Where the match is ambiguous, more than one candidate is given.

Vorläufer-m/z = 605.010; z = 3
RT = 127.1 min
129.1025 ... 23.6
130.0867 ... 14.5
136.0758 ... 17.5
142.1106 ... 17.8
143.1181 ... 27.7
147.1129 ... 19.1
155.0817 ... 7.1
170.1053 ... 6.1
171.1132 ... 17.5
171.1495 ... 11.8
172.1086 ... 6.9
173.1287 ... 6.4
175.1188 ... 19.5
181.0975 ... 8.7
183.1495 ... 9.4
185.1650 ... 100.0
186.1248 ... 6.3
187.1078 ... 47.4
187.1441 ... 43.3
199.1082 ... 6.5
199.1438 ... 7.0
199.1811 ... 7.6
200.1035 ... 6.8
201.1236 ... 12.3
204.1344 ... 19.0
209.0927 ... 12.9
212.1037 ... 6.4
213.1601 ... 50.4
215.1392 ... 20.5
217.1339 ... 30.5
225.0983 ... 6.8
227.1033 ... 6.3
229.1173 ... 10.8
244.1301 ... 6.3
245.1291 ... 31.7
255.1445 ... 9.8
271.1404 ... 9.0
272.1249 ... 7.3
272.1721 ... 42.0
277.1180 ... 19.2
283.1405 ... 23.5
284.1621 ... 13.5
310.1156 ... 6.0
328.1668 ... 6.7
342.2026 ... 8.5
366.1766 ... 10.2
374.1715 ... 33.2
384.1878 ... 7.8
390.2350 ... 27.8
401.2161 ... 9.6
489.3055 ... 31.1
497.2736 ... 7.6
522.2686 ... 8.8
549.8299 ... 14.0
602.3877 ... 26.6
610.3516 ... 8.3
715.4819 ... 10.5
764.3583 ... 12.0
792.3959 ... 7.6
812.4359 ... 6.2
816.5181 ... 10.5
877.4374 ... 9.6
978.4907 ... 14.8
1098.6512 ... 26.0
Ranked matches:
1. LVEPFEPGQTLIVK(cm)GK (prob. 75%)
Precursor neutral mass: 1812.008 Da
Assignments: 185.17 [a_2], 213.16 [b_2], 187.11 [y_2-NH3], 374.17 [int(EPF)], 489.31 [y_4], 390.24 [y_3], 602.39 [y_5], 1098.65 [y_10], 129.10 [y_1-H2O], 283.14 [int(PGQ)], 147.11 [y_1], 204.13 [y_2], 130.09 [y_1-NH3], 549.83 [y_10²⁺], 816.52 [y_7], 342.20 [b_3], 384.19 [int(PGQT)], 497.27 [int(PGQTL)], 186.12 [y_2-H2O]

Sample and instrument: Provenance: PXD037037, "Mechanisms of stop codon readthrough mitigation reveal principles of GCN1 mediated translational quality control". Organisms in this study: Caenorhabditis elegans and Homo sapiens. Proteolysis: trypsin. MS instrument: Q Exactive HF | fragmentation: HCD.